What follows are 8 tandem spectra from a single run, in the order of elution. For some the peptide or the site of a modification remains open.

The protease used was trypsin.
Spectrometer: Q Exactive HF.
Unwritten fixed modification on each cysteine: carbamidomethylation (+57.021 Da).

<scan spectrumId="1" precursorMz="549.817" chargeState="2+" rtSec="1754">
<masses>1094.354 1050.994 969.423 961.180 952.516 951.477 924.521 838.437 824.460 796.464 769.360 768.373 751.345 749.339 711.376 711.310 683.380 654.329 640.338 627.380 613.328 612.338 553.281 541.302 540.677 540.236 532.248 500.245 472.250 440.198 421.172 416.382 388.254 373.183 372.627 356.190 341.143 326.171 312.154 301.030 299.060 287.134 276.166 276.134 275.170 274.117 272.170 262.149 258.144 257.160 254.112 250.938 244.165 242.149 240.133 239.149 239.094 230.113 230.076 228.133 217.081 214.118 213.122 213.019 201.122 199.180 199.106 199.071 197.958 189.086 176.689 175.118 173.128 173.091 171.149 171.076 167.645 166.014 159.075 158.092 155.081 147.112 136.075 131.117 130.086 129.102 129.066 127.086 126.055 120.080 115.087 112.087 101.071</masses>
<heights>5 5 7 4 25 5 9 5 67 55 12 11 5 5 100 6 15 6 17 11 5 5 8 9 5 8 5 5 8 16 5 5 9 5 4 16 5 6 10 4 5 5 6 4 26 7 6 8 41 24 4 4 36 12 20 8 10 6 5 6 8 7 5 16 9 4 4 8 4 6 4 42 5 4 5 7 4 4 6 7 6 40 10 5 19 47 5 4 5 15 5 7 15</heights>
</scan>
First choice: SREVPAAIQK (favoured); alternatively SERVPAAIQK (outside chance)
The order of two neighbouring residues is in doubt.
Fragment annotation for the leading candidate:
* 147.112 = y1
* 275.170 = y2
* 388.254 = y3
* 627.380 = y6
* 373.183 = b3
* 472.250 = b4
* 640.338 = b6
* 711.376 = b7
* 356.190 = b7^2
* 824.460 = b8
* 952.516 = b9
* 129.102 = y1-H2O
* 130.086 = y1-NH3
* 257.160 = y2-H2O
* 258.144 = y2-NH3
* 683.380 = a7
* 796.464 = a8
* 924.521 = a9
* 541.302 = prec-NH3^2
* 240.133 = int. PAA
* 326.171 = int. EVP
* 101.071 = imm Q
* 112.087 = imm R-NH3

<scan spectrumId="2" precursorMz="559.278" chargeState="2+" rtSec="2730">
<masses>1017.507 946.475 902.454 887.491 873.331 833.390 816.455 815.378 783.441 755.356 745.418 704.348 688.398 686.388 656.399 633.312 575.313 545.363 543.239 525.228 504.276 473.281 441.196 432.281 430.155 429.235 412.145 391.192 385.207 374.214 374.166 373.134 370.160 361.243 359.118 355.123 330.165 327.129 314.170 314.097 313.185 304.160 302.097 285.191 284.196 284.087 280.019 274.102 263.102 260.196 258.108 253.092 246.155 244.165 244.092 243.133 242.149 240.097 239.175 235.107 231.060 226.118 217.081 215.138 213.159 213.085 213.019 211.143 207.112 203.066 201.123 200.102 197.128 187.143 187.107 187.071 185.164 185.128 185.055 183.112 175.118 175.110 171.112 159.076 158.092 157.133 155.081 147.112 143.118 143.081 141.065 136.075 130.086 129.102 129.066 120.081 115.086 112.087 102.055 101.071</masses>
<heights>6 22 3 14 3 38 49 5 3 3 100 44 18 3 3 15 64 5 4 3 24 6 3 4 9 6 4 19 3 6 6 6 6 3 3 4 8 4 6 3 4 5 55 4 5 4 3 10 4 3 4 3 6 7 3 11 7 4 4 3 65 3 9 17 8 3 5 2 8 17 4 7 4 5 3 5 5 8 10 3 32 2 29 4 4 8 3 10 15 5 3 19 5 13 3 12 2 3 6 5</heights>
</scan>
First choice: DDAAGLAISER (secure)
Matched intensity: 62% | Backbone bonds with an ion: 9 of 10 | Residues the ladder does not order: none
Fragment annotation:
* 175.118 = y1
* 304.160 = y2
* 391.192 = y3
* 504.276 = y4
* 575.313 = y5
* 688.398 = y6
* 745.418 = y7
* 816.455 = y8
* 887.491 = y9
* 231.060 = b2
* 302.097 = b3
* 373.134 = b4
* 430.155 = b5
* 543.239 = b6
* 158.092 = y1-NH3
* 374.166 = y3-NH3
* 284.087 = b3-H2O
* 355.123 = b4-H2O
* 412.145 = b5-H2O
* 525.228 = b6-H2O
* 203.066 = a2
* 274.102 = a3
* 101.071 = int. AG-CO
* 115.086 = int. AA-CO
* 129.066 = int. AG
* 143.081 = int. AA
* 143.118 = int. GL-CO
* 157.133 = int. LA-CO
* 159.076 = int. DA-CO
* 171.112 = int. GL
* 183.112 = int. IS-H2O
* 185.128 = int. LA
* 187.071 = int. DA
* 200.102 = int. AAG
* 201.123 = int. IS
* 217.081 = int. SE
* 242.149 = int. AGL
* 258.108 = int. DAA
* 313.185 = int. AAGL
* 330.165 = int. ISE
* 102.055 = imm E
* 112.087 = imm R-NH3

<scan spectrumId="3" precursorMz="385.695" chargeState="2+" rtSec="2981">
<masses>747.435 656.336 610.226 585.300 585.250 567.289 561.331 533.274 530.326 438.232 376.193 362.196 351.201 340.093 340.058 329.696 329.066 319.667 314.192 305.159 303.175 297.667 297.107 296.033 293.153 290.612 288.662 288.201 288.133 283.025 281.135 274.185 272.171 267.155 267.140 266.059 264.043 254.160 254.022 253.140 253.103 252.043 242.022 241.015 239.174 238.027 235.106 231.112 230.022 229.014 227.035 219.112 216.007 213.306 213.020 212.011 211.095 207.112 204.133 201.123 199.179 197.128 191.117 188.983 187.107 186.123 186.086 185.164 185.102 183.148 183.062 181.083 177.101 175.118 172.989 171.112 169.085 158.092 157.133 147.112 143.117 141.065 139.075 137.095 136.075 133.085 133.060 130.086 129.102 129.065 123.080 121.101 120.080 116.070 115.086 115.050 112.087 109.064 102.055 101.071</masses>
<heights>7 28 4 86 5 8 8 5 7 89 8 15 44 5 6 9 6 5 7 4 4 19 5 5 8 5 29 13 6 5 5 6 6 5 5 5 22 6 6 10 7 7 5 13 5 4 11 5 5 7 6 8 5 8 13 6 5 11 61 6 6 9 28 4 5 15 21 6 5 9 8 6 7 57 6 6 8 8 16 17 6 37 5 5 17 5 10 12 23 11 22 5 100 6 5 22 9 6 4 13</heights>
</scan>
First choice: GGAFSFGK (probable)
Matched intensity: 42% | Backbone bonds with an ion: 6 of 7 | Residues the ladder does not order: none
Fragment annotation:
* 147.112 = y1
* 204.133 = y2
* 351.201 = y3
* 438.232 = y4
* 585.300 = y5
* 293.153 = y5^2
* 656.336 = y6
* 115.050 = b2
* 186.086 = b3
* 129.102 = y1-H2O
* 130.086 = y1-NH3
* 186.123 = y2-H2O
* 187.107 = y2-NH3
* 567.289 = y5-H2O
* 319.667 = y6-H2O^2
* 158.092 = a3
* 120.080 = imm F

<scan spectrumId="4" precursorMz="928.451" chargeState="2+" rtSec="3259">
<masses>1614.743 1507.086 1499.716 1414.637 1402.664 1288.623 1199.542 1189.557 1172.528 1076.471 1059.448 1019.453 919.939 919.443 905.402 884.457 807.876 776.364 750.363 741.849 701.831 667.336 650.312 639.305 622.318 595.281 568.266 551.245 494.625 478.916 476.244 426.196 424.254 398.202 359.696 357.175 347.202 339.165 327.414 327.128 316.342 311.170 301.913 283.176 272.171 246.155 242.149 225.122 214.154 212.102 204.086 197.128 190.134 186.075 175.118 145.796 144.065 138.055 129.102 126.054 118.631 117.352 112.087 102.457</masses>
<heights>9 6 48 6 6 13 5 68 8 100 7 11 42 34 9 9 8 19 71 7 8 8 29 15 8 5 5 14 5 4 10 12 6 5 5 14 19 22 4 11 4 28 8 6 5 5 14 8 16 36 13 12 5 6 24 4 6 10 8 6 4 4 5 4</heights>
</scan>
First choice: QLDPNVIGQEHYDTAR (secure)
Matched intensity: 77% | Backbone bonds with an ion: 10 of 15 | Residues the ladder does not order: Q1-L2, Q9-D13
Fragment annotation:
* 175.118 = y1
* 246.155 = y2
* 347.202 = y3
* 1019.453 = y8
* 1076.471 = y9
* 1189.557 = y10
* 595.281 = y10^2
* 1288.623 = y11
* 1402.664 = y12
* 701.831 = y12^2
* 1499.716 = y13
* 750.363 = y13^2
* 1614.743 = y14
* 807.876 = y14^2
* 242.149 = b2
* 357.175 = b3
* 568.266 = b5
* 667.336 = b6
* 1059.448 = y9-NH3
* 1172.528 = y10-NH3
* 741.849 = y13-NH3^2
* 225.122 = b2-NH3
* 339.165 = b3-H2O
* 551.245 = b5-NH3
* 650.312 = b6-NH3
* 214.154 = a2
* 919.443 = prec-H2O^2
* 919.939 = prec-NH3^2
* 212.102 = int. PN
* 311.170 = int. PNV
* 327.128 = int. DPN
* 424.254 = int. PNVI
* 426.196 = int. DPNV
* 112.087 = imm R-NH3

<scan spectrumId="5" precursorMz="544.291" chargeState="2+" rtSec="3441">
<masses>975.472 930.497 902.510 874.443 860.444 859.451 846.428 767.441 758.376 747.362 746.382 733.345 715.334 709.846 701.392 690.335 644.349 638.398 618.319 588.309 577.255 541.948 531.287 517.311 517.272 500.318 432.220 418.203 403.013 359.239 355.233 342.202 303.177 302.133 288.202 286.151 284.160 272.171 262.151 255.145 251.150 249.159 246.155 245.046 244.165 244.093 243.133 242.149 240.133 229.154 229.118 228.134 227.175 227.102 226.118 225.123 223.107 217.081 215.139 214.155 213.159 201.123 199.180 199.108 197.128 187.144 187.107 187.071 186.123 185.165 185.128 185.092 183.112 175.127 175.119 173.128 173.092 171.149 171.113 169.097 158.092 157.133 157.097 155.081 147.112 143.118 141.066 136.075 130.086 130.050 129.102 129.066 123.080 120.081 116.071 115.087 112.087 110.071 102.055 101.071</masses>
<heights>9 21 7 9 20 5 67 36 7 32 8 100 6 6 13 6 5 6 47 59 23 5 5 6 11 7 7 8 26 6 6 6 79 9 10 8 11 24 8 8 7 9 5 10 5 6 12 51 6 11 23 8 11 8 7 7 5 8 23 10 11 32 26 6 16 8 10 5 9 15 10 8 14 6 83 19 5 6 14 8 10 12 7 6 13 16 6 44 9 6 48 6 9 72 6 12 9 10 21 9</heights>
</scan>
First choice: AGILDTVDQR (secure)
Matched intensity: 32% | Backbone bonds with an ion: 8 of 9 | Residues the ladder does not order: A1-G2
Fragment annotation:
* 175.119 = y1
* 303.177 = y2
* 418.203 = y3
* 517.272 = y4
* 618.319 = y5
* 733.345 = y6
* 846.428 = y7
* 129.066 = b2
* 242.149 = b3
* 355.233 = b4
* 158.092 = y1-NH3
* 286.151 = y2-NH3
* 715.334 = y6-H2O
* 101.071 = a2
* 214.155 = a3
* 342.202 = int. ILD
* 112.087 = imm R-NH3

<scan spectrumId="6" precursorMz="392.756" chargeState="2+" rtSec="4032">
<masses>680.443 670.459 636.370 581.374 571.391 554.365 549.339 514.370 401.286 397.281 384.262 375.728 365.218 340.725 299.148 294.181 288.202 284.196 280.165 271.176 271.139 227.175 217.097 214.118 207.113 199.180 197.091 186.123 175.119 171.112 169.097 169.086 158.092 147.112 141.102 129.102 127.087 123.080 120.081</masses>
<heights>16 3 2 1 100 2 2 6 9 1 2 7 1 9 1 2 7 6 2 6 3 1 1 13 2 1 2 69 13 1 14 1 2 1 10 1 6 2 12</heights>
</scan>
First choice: VNGIILR (uncertain); alternatively VNGLLLR (uncertain)
These differ only by I and L, which have the same mass.
Fragment annotation for the leading candidate:
* 175.119 = y1
* 288.202 = y2
* 401.286 = y3
* 514.370 = y4
* 571.391 = y5
* 214.118 = b2
* 271.139 = b3
* 158.092 = y1-NH3
* 271.176 = y2-NH3
* 384.262 = y3-NH3
* 554.365 = y5-NH3
* 197.091 = b2-NH3
* 186.123 = a2
* 171.112 = int. GI
* 199.180 = int. II-CO
* 227.175 = int. II
* 284.196 = int. GII
* 397.281 = int. GIIL

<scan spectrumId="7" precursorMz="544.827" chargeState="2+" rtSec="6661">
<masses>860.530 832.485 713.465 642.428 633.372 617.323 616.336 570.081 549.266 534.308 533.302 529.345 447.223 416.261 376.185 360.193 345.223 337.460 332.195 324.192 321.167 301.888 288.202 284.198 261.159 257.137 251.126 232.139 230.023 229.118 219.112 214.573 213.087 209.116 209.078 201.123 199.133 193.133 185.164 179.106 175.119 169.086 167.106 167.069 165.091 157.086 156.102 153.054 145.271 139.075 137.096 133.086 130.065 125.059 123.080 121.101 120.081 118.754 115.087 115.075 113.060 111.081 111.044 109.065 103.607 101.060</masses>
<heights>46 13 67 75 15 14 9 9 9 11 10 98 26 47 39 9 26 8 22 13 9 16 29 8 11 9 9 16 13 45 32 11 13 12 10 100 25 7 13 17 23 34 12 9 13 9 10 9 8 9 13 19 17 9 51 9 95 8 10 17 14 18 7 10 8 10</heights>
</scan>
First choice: FAIDIIQIR (probable)
Matched intensity: 31% | Backbone bonds with an ion: 7 of 8 | Residues the ladder does not order: F1-A2
Fragment annotation:
* 175.119 = y1
* 288.202 = y2
* 416.261 = y3
* 529.345 = y4
* 642.428 = y5
* 219.112 = b2
* 332.195 = b3
* 447.223 = b4
* 120.081 = imm F

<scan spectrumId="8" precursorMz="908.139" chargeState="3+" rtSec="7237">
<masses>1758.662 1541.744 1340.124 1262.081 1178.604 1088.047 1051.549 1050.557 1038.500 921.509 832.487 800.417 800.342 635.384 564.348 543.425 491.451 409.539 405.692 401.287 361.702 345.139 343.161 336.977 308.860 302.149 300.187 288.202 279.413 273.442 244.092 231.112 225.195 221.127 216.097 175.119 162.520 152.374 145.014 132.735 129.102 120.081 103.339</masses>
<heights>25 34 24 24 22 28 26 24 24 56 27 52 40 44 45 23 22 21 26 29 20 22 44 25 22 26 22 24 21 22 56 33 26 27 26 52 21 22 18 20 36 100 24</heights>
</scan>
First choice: NEVTGANVLVAIFSEQESQAAYLLR (probable)
Matched intensity: 46% | Backbone bonds with an ion: 11 of 24 | Residues the ladder does not order: N1-E2, T4-I12, F13-E15, S18-A20
Fragment annotation:
* 175.119 = y1
* 288.202 = y2
* 401.287 = y3
* 564.348 = y4
* 635.384 = y5
* 921.509 = y8
* 1050.557 = y9
* 1178.604 = y10
* 1541.744 = y13
* 244.092 = b2
* 343.161 = b3
* 1051.549 = b11-NH3
* 216.097 = a2
* 345.139 = int. SEQ
* 120.081 = imm F